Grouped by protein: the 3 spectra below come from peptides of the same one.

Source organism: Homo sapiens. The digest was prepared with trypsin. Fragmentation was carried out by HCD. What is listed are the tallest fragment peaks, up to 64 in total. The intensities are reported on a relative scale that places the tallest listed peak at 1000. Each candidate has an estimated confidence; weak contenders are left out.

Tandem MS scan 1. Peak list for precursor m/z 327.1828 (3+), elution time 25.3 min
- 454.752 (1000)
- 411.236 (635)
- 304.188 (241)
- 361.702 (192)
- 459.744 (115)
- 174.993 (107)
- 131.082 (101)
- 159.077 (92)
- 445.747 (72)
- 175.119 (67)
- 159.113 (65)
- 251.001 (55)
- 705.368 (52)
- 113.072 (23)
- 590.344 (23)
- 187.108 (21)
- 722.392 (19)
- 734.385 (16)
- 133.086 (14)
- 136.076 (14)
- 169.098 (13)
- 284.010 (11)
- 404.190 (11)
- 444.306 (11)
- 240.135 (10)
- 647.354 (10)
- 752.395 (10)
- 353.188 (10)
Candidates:
1) ASVDYIRR - 0.99
Interpreted peaks: 454.752 is y7 2+ | 411.236 is y6 2+ | 304.188 is y4 2+ | 361.702 is y5 2+ | 131.082 is a2 | 159.077 is b2 | 445.747 is y7-H2O 2+ | 175.119 is y1 | 159.113 is internal SV-CO | 705.368 is y5-NH3 | 590.344 is y4-NH3 | 187.108 is internal SV | 722.392 is y5 | 136.076 is immonium Y | 169.098 is internal SV-H2O | 444.306 is y3 | 240.135 is b3-H2O | 353.188 is y5-NH3 2+

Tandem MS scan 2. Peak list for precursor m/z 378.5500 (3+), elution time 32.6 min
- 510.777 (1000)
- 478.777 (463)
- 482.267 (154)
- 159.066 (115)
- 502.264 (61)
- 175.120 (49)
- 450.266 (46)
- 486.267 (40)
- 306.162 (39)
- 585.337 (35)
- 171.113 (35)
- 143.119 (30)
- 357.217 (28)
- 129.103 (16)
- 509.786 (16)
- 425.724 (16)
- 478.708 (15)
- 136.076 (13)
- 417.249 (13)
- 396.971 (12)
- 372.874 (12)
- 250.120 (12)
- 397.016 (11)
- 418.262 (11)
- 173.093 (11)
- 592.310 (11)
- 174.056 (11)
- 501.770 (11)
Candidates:
1) IGLRM[+15.9949]QLMR - 0.90
2) IGLRMQLM[+15.9949]R - 0.05
The fragments leave the site open.
Interpreted peaks for the leading candidate: 510.777 is y8 2+ | 478.777 is y8-CH4SO 2+ | 482.267 is y7 2+ | 502.264 is y8-NH3 2+ | 175.120 is y1 | 450.266 is y7-CH4SO 2+ | 306.162 is y2 | 171.113 is b2 | 143.119 is a2 | 357.217 is prec-CH4SO 3+ | 425.724 is y6 2+ | 372.874 is prec-NH3 3+

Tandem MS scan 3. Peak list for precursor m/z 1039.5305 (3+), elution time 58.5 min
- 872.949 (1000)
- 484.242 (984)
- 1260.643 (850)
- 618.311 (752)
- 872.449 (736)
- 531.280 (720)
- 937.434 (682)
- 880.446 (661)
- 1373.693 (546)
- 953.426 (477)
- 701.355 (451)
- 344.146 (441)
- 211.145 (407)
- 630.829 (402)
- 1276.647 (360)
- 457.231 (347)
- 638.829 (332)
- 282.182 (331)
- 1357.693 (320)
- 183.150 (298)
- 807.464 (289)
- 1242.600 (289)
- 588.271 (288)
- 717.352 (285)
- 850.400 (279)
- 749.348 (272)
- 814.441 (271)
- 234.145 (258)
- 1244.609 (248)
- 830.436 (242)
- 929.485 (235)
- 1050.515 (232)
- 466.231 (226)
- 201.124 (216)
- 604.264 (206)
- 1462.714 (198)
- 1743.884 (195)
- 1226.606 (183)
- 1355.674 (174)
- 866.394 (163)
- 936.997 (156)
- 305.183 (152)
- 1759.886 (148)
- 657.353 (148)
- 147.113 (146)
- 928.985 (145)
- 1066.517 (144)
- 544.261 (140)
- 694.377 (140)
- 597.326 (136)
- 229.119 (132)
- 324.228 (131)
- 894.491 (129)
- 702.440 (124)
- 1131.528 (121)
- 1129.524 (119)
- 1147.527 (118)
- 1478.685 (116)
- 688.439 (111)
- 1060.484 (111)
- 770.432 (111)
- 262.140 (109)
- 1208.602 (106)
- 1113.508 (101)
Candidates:
1) DLDLM[+15.9949]LLDDSLLPLASDPLLSTMSPEASK - 0.90
2) DLDLMLLDDSLLPLASDPLLSTM[+15.9949]SPEASK - 0.10
The fragments leave the site open.
Interpreted peaks for the leading candidate: 872.949 is y17 2+ M+1 | 484.242 is internal PLASD | 1260.643 is y12 | 618.311 is y6 | 872.449 is y17 2+ | 531.280 is y5 | 937.434 is y9 | 1373.693 is b12 | 344.146 is b3 | 211.145 is internal LP | 630.829 is y12 2+ | 457.231 is b4 | 282.182 is internal PLA | 183.150 is internal LP-CO | 1242.600 is b11-H2O | 717.352 is b6 | 850.400 is y8 | 749.348 is y7 | 234.145 is y2 | 830.436 is b7 | 929.485 is y18 2+ M+1 | 1050.515 is y10 | 201.124 is a2 | 604.264 is b5 | 1462.714 is y14 | 1743.884 is y17 | 1355.674 is b12-H2O | 305.183 is y3 | 147.113 is y1 | 928.985 is y18 2+ | 229.119 is b2 | 324.228 is internal LLP | 1147.527 is b10 | 1060.484 is b9

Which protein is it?
Transcription factor EB (TFEB, P19484).

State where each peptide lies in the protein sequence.
IGLRMQLMR (5-13), ASVDYIRR (280-287), DLDLMLLDDSLLPLASDPLLSTMSPEASK (432-460).

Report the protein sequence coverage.
Of 476 residues, they cover 46 (10%).